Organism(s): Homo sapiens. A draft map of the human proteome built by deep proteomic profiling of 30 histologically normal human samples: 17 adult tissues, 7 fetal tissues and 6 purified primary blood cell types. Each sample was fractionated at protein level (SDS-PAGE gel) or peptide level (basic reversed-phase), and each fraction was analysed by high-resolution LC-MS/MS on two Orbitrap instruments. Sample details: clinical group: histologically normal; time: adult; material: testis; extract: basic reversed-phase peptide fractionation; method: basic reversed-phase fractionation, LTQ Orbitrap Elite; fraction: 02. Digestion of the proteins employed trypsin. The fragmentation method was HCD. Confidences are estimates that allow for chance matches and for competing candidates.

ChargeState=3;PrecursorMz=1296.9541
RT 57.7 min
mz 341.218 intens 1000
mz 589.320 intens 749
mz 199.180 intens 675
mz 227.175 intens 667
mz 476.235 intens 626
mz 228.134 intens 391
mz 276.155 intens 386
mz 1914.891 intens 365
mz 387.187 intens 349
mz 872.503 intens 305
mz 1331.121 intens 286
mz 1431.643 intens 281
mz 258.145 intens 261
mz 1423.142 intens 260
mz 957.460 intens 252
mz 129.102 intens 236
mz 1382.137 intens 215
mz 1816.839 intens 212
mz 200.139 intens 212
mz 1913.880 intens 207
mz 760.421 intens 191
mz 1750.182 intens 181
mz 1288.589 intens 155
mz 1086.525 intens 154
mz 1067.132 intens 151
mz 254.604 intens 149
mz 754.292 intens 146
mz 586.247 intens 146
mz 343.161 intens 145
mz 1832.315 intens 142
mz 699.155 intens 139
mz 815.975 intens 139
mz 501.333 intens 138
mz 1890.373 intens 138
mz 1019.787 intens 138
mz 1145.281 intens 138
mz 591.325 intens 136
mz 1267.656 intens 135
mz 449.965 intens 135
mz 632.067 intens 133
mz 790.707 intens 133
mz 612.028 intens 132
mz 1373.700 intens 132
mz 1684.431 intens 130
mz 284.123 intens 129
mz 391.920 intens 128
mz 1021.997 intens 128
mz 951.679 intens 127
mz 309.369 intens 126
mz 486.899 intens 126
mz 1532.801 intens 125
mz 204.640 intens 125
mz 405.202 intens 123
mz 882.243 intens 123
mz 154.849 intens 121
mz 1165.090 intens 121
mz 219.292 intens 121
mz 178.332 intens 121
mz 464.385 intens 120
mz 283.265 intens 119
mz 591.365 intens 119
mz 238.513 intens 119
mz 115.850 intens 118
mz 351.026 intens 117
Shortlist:
  IINLDNESQTTSSSNNEKPGEQEKEEDIAVLAEEK [90%]
Chemical formula: C160H262N44O68 | Theoretical neutral mass: 3887.8396 Da | Precursor error: +0.2 ppm | Backbone bonds with an ion: 9 of 34 | Source protein: WD repeat-containing protein 48 (WDR48, Q8TAF3) | Species: Homo sapiens | Precursor neutral mass: 3887.840 Da | Order not fixed by the main ion series: L4-K18, P19-E23, K24-D27, I28-V30, E34-K35
Fragment matches: y2 = 276.155; y3 = 405.202; y4 = 476.235; y5 = 589.320; y8 = 872.503; y12 = 1373.700; y17++ = 957.460; b2 = 227.175; b3 = 341.218; y1-H2O = 129.102; y2-H2O = 258.145; y3-H2O = 387.187; y26-NH3++ = 1423.142; a2 = 199.180; IN-CO internal = 200.139; IN internal = 228.134; PGE internal = 284.123; NLD internal = 343.161